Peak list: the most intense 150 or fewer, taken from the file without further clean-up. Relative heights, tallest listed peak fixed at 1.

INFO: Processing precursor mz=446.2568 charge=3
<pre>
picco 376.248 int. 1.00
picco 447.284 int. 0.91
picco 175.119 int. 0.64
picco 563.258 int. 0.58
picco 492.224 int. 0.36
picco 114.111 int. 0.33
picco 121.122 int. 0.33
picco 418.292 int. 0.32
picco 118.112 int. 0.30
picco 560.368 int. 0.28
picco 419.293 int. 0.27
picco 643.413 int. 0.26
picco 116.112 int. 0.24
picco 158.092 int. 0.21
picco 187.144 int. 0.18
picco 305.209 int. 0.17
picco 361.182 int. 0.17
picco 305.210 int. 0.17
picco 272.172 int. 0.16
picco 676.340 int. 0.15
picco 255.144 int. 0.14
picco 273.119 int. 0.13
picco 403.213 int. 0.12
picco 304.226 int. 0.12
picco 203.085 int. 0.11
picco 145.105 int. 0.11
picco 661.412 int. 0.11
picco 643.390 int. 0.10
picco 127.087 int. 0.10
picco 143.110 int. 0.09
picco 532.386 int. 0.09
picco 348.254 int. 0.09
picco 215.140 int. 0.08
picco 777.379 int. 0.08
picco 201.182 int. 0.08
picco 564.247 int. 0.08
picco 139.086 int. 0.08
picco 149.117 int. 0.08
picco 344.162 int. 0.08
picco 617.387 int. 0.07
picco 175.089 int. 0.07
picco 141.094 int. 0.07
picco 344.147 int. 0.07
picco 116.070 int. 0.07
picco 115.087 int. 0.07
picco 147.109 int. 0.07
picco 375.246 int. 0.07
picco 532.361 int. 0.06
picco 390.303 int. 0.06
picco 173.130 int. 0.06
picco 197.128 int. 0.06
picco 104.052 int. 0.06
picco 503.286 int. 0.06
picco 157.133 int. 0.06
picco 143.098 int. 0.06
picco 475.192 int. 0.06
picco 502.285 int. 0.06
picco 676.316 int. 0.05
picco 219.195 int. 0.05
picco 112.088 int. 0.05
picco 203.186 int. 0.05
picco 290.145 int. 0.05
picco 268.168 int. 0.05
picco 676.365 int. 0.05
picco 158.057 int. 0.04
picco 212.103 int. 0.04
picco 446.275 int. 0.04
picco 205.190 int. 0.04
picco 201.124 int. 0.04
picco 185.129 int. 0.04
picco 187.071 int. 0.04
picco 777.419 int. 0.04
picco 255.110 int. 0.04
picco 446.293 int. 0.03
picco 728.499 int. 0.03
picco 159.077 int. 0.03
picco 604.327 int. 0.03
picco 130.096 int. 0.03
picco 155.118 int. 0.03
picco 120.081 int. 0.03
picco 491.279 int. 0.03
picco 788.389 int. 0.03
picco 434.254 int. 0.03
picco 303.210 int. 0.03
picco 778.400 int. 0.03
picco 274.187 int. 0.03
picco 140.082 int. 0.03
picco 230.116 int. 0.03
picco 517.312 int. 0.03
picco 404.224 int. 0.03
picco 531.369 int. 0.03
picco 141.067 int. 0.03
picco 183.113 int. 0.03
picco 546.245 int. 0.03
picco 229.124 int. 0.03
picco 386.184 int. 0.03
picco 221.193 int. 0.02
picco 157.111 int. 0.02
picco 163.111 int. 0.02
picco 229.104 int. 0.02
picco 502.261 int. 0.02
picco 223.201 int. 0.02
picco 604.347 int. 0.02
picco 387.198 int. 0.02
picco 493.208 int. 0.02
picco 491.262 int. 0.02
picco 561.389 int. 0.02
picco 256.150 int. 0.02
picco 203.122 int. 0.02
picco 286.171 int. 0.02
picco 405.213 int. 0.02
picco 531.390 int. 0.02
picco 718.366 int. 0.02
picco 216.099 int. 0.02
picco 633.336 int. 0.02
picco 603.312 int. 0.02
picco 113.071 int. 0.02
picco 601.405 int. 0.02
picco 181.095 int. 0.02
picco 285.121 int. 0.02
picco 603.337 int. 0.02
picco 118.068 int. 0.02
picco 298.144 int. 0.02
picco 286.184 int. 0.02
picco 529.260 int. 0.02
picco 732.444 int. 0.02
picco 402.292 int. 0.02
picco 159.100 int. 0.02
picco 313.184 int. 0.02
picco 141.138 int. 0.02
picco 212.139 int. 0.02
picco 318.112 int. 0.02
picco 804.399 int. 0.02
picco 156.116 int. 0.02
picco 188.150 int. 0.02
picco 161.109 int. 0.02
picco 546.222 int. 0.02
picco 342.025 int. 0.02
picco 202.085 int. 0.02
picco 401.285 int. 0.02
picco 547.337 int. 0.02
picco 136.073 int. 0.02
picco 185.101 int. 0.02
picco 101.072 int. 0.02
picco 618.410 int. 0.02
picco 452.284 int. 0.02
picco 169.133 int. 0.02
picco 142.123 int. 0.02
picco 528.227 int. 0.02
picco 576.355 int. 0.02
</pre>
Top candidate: [iTRAQ8plex]-AALTLAMADR - high, 99%
Theoretical neutral mass: 1335.7487 Da | Precursor mass error: -0.1 ppm | Share of listed intensity explained: 51% | Cleavages seen: 8 of 9 | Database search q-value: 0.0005 | Taxon: Felis catus | Order taken from the database: A2-L3
Labelled peaks: 104.052 [imm. M] | 112.088 [imm. R-17] | 114.111 [reporter] | 116.112 [reporter] | 118.112 [reporter] | 121.122 [reporter] | 157.133 [internal-AL-28] | 158.092 [y1-17] | 159.077 [internal-AD-28] | 175.089 [internal-AM-28] | 175.119 [y1] | 181.095 [y3^2] | 185.129 [internal-AL] | 187.071 [internal-AD] | 187.144 [internal-LT-28] | 197.128 [internal-LT-18] | 203.085 [internal-AM] | 215.140 [internal-LT] | 273.119 [y2-17] | 290.145 [y2] | 305.210 [intact tag] | 318.112 [internal-MAD] | 344.162 [y3-17] | 348.254 [a1] | 361.182 [y3] | 376.248 [b1] | 475.192 [y4-17] | 492.224 [y4] | 546.222 [y5-17] | 560.368 [b3] | 563.258 [y5] | 643.413 [b4-18] | 661.412 [b4] | 676.340 [y6] | 777.379 [y7]

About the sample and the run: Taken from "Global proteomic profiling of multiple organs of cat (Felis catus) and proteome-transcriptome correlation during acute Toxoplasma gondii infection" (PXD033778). The sample was obtained from Felis catus. Recorded for this sample: time: 7 days post-infection. Proteins were cut into peptides with trypsin. Acquisition was done on TripleTOF 5600.